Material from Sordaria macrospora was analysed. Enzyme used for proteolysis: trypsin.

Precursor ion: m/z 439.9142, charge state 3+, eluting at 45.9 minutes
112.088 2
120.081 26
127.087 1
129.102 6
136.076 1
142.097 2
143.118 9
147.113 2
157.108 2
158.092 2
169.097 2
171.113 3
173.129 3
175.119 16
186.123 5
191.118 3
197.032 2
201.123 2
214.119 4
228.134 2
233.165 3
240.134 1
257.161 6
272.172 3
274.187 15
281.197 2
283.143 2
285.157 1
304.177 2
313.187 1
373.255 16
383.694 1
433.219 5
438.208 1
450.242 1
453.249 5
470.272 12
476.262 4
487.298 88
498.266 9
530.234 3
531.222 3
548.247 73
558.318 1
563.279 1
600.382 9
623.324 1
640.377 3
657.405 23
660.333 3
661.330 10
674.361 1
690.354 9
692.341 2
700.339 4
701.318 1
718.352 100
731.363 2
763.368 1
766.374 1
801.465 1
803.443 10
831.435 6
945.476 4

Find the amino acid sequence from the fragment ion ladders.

For precursor m/z 439.9142 and charge 3+: neutral mass 1316.721 Da.

y series, read from the C-terminus, starting from water plus a proton (19.018):
y1 175.119: +156.101 = R
y2 274.187: +99.068 = V
y3 373.255: +99.068 = V
y4 487.298: +114.043 = N
y5 600.382: +113.084 = L/I
y6 657.405: +57.023 = G
Interval from the last y ion to the full peptide (MH+): 660.32 = unidentified residues

b-ion series, N-terminus onward, starting at 1.007 (a proton):
b2 304.177: +303.170 = possibly F + R
b3 433.219: +129.042 = E
b4 548.247: +115.028 = D
b5 661.330: +113.083 = L/I
b6 718.352: +57.022 = G
b7 831.435: +113.083 = L/I
b8 945.476: +114.041 = N
From the end of the b ladder to the whole peptide (MH+, less water): 354.24 = unidentified residues

So far the sequence reads {303.170}EDLGLNVVR, with masses in place of the unread parts. L = Leu or Ile.

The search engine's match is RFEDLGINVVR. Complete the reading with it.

RF accounts for the 303.170 gap (calc. 303.170).
Peptide mass: 1316.720 Da (calculated).

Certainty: confident
Fragment annotation: 718.352 = b6 | 487.298 = y4 | 548.247 = b4 | 120.081 = immonium F | 657.405 = y6 | 175.119 = y1 | 373.255 = y3 | 274.187 = y2 | 470.272 = y4-NH3 | 803.443 = a7 | 661.330 = b5 | 600.382 = y5 | 690.354 = a6 | 143.118 = int. LG-CO | 257.161 = y2-NH3 | 831.435 = b7 | 433.219 = b3 | 186.123 = int. NV-CO | 214.119 = int. NV | 945.476 = b8 | 700.339 = b6-H2O | 530.234 = b4-H2O | 531.222 = b4-NH3 | 640.377 = y6-NH3 | 171.113 = int. LG | 304.177 = b2 | 158.092 = y1-NH3 | 228.134 = int. IN | 157.108 = y1-H2O | 112.088 = immonium R-NH3 | 701.318 = b6-NH3 | 285.157 = int. GIN | 313.187 = int. NVV